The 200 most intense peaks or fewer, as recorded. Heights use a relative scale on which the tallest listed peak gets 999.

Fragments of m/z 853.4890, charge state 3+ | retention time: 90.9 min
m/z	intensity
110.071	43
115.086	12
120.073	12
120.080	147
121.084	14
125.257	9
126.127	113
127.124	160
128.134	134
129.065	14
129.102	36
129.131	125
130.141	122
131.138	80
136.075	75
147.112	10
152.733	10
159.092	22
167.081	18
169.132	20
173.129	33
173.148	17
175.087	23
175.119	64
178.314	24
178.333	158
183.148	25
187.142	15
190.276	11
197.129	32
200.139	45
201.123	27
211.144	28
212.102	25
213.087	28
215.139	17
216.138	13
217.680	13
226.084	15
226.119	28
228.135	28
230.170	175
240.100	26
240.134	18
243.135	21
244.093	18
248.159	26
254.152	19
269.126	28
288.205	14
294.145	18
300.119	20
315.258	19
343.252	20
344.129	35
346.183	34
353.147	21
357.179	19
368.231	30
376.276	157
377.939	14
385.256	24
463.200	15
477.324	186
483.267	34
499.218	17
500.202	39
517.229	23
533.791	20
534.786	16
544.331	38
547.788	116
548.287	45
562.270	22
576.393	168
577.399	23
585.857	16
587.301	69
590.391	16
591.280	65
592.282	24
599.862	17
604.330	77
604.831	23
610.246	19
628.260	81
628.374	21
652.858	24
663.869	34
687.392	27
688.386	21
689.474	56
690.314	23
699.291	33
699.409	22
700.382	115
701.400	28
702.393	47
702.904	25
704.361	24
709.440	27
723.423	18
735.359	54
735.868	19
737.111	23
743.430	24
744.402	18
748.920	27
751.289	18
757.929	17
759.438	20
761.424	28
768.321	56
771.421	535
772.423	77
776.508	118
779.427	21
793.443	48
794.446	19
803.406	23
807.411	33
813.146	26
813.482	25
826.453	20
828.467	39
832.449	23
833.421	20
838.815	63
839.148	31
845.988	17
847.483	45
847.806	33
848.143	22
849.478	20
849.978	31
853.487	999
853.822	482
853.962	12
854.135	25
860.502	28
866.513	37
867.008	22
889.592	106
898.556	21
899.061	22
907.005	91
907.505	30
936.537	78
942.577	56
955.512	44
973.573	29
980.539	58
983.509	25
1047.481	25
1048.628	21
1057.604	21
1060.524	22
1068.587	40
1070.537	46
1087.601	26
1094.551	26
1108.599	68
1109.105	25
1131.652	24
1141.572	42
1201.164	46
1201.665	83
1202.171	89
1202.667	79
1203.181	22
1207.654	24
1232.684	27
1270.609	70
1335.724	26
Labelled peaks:
- y1 +R, 175.119
- y2 +L, 288.205
- y3 +P, 385.256
- y7, 860.502
- y8 +L, 973.573
- y10 +SA, 1131.652
- y11 +T, 1232.684
- y16(2+), 936.537
- y20(2+), 1108.599
- b1 +(+229.16)-I, 343.252
- b5, 687.392
- b9(2+), 599.862
- b10(2+) +Q, 663.869
- b12(2+) +TS, 757.929
- b13(2+) +A, 793.443
- b14(2+) +L, 849.978
- b15(2+) +N, 907.005
- b16(2+) +F, 980.539
- b18(2+) +LT, 1087.601
- y3-NH3, 368.231
- y15-H2O(2+), 849.478
- b6-NH3, 826.453
- b7-NH3, 955.512
- b8-NH3, 1068.587
- b12-H2O(2+), 748.920
- a1, 315.258
- parent-H2O(3+), 847.483
- parent-NH3(3+), 847.806
- parent(3+), 853.487
- Imm-F, 120.080
- tag ion, 230.170
- tag reporter, 126.127
- tag reporter, 127.124
- tag reporter, 128.134
- tag reporter, 129.131
- tag reporter, 130.141
- tag reporter, 131.138
- Imm-F+i, 121.084
- parent-NH3(3+)+i, 848.143
- parent(3+)+i, 853.822
- b15(2+)+i, 907.505
- y20(2+)+i, 1109.105
Hits:
* (+229.16)-IGTADRELIQTSALNFLTPLR (99%)
Monoisotopic mass: 2557.4431 Da
Precursor error: +0.8 ppm
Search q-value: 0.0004
Protein: Endophilin-B1 (SH3GLB1, Q9Y371)
Residues: 128-148
Species: Homo sapiens
Order not fixed by the main ion series: G2-D5, R6-I9, L17-T18

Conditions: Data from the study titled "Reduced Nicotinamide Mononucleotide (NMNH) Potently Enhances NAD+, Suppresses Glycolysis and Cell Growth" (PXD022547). Taxon: Homo sapiens. Recorded for this sample: material: cultured cells. Cleavage enzyme: trypsin. MS/MS on Orbitrap Fusion Lumos, fragmentation by HCD.